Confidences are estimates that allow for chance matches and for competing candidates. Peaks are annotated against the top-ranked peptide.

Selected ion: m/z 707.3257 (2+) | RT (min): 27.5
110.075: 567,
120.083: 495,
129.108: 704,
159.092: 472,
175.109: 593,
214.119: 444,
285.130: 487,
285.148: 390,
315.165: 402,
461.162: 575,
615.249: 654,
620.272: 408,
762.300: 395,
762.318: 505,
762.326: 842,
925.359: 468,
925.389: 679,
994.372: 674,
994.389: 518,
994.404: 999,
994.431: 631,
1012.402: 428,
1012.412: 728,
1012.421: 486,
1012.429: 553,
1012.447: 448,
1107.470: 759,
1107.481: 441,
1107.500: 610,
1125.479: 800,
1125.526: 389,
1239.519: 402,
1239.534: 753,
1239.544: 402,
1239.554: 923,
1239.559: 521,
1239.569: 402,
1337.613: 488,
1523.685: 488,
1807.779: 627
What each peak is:
immonium F 120.083
y2+ 175.109
internal SIN 315.165
b4-NH3+ 461.162
b5+ 615.249
b10++ 620.272
b6+ 762.318
b7+ 925.389
b8-H2O+ 994.404
b8+ 1012.412
b9-H2O+ 1107.481
b9+ 1125.479
b10+ 1239.544
Top hit: NSEFHFYSINVG, very high
Molecular formula: C65H88N16O20
Share of listed intensity explained: 34%
Bond coverage: 6 of 11
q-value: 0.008
Source protein: Tumor necrosis factor ligand superfamily member 11 (TNFSF11, O14788)
Protein positions: 267-278
Protein's organism: Homo sapiens
Residues the ladder does not order: N1-H5, V11-G12

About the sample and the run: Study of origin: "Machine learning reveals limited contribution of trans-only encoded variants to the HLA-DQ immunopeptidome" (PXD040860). organism=Homo sapiens. Digestion protocol: none (no protease). Analysis was carried out on TripleTOF 5600.